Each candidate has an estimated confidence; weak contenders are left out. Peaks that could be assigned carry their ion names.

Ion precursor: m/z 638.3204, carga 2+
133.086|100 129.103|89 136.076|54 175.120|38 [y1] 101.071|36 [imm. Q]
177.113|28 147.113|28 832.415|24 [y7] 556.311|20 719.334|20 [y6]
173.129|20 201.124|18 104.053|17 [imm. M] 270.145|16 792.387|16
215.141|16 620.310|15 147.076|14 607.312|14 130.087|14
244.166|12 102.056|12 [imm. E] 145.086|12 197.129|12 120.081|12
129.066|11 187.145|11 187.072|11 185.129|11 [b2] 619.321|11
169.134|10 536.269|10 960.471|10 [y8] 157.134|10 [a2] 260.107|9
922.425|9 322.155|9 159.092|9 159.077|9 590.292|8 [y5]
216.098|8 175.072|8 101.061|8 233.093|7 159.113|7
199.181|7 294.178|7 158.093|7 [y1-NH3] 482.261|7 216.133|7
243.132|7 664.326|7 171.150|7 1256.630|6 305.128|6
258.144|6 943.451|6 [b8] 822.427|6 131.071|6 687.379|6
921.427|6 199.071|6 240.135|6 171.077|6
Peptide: LAMQLEEQASR (confident, 99%)
Mods: none; Chemical formula: C52H90N16O19S; Calculated monoisotopic mass: 1274.6289 Da; Precursor error: -2.1 ppm; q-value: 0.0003; Species: Homo sapiens; Precursor neutral mass: 1274.626 Da; Order not shown by the fragments: L1-A2, E7-Q8, A9-S10

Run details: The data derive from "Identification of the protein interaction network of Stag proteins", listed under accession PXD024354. The sample was obtained from Homo sapiens. Experimental condition: strain: HCT116 RAD21-mAID-mClover OsTIR1; material: chromatin-bound protein immunoprecipitate. Protein cleavage by trypsin. Spectra from Q Exactive. Fragment peaks have been charge-reduced to 1+ wherever their charge could be determined.